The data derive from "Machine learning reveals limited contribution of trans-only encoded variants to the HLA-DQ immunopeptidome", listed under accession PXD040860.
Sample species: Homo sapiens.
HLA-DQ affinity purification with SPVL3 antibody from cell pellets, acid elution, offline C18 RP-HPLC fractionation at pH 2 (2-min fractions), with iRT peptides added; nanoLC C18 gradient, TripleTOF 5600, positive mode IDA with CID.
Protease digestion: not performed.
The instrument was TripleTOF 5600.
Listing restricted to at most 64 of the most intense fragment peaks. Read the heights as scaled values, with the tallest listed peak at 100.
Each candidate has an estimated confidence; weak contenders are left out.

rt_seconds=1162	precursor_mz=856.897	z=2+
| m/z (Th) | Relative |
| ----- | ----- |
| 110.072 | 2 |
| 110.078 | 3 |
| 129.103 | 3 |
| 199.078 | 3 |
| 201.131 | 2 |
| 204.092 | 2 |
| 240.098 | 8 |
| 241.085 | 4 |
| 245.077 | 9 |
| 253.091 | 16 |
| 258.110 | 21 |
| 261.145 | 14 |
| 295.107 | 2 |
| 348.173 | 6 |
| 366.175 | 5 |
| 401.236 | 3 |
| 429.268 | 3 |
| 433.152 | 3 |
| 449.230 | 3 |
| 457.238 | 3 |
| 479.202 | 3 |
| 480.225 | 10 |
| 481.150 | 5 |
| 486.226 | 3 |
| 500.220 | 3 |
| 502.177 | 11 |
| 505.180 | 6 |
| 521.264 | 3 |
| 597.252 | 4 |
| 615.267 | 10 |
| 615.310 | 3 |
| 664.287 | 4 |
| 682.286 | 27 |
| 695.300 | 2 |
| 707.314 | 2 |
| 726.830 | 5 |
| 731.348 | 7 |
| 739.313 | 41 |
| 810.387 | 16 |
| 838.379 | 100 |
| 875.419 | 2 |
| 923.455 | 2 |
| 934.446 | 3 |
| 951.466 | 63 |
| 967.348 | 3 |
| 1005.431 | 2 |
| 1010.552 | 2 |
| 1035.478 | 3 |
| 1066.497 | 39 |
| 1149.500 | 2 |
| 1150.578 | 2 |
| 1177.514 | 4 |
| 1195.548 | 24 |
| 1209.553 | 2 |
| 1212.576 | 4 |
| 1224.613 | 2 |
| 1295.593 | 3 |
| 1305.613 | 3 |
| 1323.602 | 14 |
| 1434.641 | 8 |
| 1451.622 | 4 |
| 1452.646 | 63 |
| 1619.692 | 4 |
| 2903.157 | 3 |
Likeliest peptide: HDINSDGVLDEQELE
Est. probability: 99%
Modified residues: none
Formula: C70H109N19O31
Monoisotopic mass: 1711.7537 Da
Explained intensity: 82%
Bonds covered: 11 of 14
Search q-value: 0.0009
Organism: Homo sapiens
Order not shown by the fragments: H1-D2, S5-D6, L14-E15
Fragment matches:
838.379	b8
1452.646	b13
951.466	b9
739.313	b7
1066.497	b10
682.286	b6
1195.548	b11
258.110	internal EQ
253.091	b2
810.387	a8
1323.602	b12
261.145	y2
502.177	internal DEQE
480.225	b4
245.077	internal DE
240.098	internal EQ-H2O
1434.641	b13-H2O
348.173	b3-H2O
726.830	b13^2
366.175	b3
1177.514	b11-H2O
664.287	b6-H2O
457.238	internal VLDE
1305.613	b12-H2O
486.226	internal LDEQ
1295.593	a12
934.446	b9-NH3
110.072	imm H
875.419	y7